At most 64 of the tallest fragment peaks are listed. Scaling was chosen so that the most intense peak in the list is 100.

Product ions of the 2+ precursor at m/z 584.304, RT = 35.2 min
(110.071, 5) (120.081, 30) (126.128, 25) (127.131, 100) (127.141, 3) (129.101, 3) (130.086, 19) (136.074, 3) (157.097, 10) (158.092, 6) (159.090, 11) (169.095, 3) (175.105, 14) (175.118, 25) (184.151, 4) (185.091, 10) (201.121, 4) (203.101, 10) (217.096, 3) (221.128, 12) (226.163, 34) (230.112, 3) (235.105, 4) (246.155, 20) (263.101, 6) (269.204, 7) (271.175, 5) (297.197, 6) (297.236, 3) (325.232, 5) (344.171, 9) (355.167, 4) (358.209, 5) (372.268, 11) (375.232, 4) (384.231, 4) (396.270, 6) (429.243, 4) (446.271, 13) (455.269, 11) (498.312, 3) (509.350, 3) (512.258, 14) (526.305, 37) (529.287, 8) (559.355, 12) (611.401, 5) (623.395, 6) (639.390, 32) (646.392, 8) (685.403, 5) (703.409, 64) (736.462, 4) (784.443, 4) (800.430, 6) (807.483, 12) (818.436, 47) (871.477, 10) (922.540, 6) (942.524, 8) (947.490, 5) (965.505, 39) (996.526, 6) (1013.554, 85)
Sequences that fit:
* TTFDGSLASLR (firm)
Mods: none; Elemental formula: C50H82N14O18; Calculated monoisotopic mass: 1166.5932 Da; Explained intensity: 35%; Bond coverage: 8 of 10; Source protein: Quinone oxidoreductase (KCV87_29565, A0AA45R3F2); Residues: 218-228; Taxon: Actinosynnema pretiosum; Measured neutral mass: 1166.593 Da
Ion assignments:
y1: 175.118
y3: 375.232
y4: 446.271
y5: 559.355
y6: 646.392
y7: 703.409
y8: 818.436
y9: 965.505
b2: 203.101
y1-NH3: 158.092
y2-NH3: 271.175
y3-NH3: 358.209
y4-NH3: 429.243
y7-H2O: 685.403
y8-H2O: 800.430
y9-H2O: 947.490
b2-H2O: 185.091
a2: 175.105
F immonium: 120.081

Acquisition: The sample originates from Actinosynnema pretiosum. Mycelial lysate incubated with probe, UV 365 nm crosslinking, click to biotin-azide, streptavidin enrichment, on-bead trypsin digestion, TMT 126 (dead-YNE) / 127 (QG-YNE) labelling; nanoLC PepMap C18, Orbitrap Fusion Lumos. Sample details: strain: ATCC 31280; material: mycelium cell lysate; genotype: wild type; extract: photoaffinity probe pull-down, streptavidin enrichment; tmt mix: dead-YNE control probe (126) and QG-YNE AP-3 probe (127). Digestion protease: trypsin. Data were collected with HCD fragmentation on Orbitrap Fusion Lumos.